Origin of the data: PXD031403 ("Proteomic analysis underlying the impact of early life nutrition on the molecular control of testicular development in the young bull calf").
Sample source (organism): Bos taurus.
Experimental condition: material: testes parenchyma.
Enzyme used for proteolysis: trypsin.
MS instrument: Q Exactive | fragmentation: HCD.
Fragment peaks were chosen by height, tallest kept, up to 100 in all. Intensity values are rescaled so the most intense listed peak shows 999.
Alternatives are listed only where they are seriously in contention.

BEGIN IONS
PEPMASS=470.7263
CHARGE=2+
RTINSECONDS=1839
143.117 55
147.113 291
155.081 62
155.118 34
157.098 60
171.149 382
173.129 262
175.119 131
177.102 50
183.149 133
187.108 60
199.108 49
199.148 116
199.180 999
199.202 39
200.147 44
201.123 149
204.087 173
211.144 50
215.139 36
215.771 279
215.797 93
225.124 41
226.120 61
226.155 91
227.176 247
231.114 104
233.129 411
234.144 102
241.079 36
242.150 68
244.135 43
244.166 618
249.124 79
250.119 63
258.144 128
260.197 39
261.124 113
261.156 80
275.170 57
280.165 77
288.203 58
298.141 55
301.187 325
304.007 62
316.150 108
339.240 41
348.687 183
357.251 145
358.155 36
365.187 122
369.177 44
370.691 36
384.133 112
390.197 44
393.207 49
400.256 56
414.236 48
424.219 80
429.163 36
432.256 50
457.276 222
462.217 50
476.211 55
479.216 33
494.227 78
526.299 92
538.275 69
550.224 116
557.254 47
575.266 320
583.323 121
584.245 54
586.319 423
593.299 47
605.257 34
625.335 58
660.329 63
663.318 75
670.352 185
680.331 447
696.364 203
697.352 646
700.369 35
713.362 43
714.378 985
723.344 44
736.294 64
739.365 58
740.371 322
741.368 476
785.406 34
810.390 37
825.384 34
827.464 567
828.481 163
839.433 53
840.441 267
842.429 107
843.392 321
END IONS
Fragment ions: y1 at 147.113; y2 at 234.144; y3 at 365.187; y4 at 494.227; y5 at 593.299; y6 at 680.331; y7 at 843.392; b2 at 261.124; y4-H2O at 476.211; y7-H2O at 825.384; a2 at 233.129; precursor-NH3++ at 462.217
Peptide: PYSVEMSK (90%)
Monoisotopic mass: 939.4372 Da
Error: +0.9 ppm
Share of listed intensity explained: 14%
Cleavages seen: 7 of 7
From protein: COMM domain containing 8 (COMMD8, F1N7D3)
Residues: 188-195
Organism: Bos taurus
Order not shown by the fragments: none